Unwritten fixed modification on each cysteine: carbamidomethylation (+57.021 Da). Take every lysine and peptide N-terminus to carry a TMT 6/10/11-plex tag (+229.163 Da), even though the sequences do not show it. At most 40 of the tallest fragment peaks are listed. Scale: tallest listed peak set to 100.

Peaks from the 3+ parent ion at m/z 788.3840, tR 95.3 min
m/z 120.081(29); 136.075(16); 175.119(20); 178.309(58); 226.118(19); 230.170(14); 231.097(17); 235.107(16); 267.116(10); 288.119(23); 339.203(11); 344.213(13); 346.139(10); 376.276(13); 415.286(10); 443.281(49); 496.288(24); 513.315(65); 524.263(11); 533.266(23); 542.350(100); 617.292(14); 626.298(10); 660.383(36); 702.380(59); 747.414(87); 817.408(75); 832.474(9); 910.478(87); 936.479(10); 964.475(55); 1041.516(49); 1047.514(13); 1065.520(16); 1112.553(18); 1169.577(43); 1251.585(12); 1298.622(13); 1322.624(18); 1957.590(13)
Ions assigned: 120.081 is imm F; 136.075 is imm Y; 175.119 is y1; 226.118 is int PQ; 230.170 is intact tag; 231.097 is int TE; 235.107 is int SF; 288.119 is int TEG; 339.203 is int PQI; 344.213 is b1; 415.286 is a2; 443.281 is b2; 496.288 is y4-NH3; 513.315 is y4; 542.350 is b3; 660.383 is y5; 702.380 is b4; 747.414 is y6; 817.408 is b5; 910.478 is y7; 936.479 is a6; 964.475 is b6; 1041.516 is y8; 1047.514 is b7-H2O; 1065.520 is b7; 1112.553 is y9; 1169.577 is y10; 1251.585 is b9; 1298.622 is y11; 1322.624 is b10
Putative peptide: NVVCN(deam)FTEGAMYSFPQIR 99%
Molecular formula: C102[13C]4H160N25[15N]O31S2 | Precursor mass error: +0.5 ppm | Share of listed intensity explained: 86% | Backbone bonds with an ion: 15 of 17 | Source protein: Glutamate--glyoxylate aminotransferase 1 (GGAT1, Q9LR30) | Location: 379-396 | Organism: Arabidopsis thaliana

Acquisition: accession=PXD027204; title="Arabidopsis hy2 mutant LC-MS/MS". The sample was taken from Arabidopsis thaliana. Recorded for this sample: strain: Col-4; material: seedlings; genotype: wild type; medium: half-strength Murashige and Skoog, 1% sucrose, agar; fraction: 5. The digesting enzyme was trypsin. MS instrument: Orbitrap Fusion Lumos | fragmentation: HCD.